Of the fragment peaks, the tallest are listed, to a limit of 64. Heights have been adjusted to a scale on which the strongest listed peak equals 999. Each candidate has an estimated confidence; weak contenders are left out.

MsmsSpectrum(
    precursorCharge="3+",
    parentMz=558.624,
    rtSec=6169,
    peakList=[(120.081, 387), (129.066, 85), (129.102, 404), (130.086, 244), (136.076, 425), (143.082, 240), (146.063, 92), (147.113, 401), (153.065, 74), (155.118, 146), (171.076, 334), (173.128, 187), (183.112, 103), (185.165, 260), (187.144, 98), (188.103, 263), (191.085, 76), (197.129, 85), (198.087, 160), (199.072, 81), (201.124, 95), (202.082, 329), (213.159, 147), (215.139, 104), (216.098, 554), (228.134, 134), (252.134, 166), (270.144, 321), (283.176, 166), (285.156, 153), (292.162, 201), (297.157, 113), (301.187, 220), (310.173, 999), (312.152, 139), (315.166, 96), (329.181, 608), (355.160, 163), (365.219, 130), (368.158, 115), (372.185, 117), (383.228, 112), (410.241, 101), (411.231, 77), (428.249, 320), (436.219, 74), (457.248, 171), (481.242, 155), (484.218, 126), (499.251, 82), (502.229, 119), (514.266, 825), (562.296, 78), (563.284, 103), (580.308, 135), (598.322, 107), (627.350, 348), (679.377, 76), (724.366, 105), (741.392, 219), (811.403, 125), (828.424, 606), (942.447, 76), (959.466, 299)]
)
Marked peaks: 147.113 y1 | 310.173 y2 | 457.248 y3 | 514.266 y4 | 627.350 y5 | 741.392 y6 | 828.424 y7 | 959.466 y8 | 216.098 b2 | 329.181 b3 | 428.249 b4 | 129.102 y1-H2O | 130.086 y1-NH3 | 724.366 y6-NH3 | 811.403 y7-NH3 | 942.447 y8-NH3 | 198.087 b2-H2O | 199.072 b2-NH3 | 312.152 b3-NH3 | 410.241 b4-H2O | 598.322 b6-H2O | 188.103 a2 | 301.187 a3 | 173.128 int TV-CO | 183.112 int TV-H2O | 185.165 int LV-CO | 187.144 int TL-CO | 197.129 int TL-H2O | 201.124 int TV | 202.082 int SN | 213.159 int LV | 215.139 int TL | 228.134 int NL | 285.156 int NLG | 297.157 int SNL-H2O | 315.166 int SNL | 368.158 int GFY | 372.185 int SNLG | 481.242 int LGFY | 120.081 immonium F | 136.076 immonium Y
First choice: NTLVSTVMSNLGFYK
Conf.: almost certain, 99%
Mods: none
Elemental formula: C75H120N18O23S
Share of listed intensity explained: 77%
Bond coverage: 11 of 14
Source protein: Phosphoglucosamine mutase (glmM, A0A0B6APV2)
Protein's organism: Priestia megaterium
Observed mass: 1672.850 Da
Residues the ladder does not order: N1-T2, S5-V7

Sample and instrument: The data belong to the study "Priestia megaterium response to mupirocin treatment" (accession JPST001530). Taxon: Priestia megaterium NBRC 15308 = ATCC 14581. The sample: strain: NBRC 15308 (ATCC 14581). The proteins underwent trypsin digestion. The mass spectrometer used for acquisition was Q Exactive.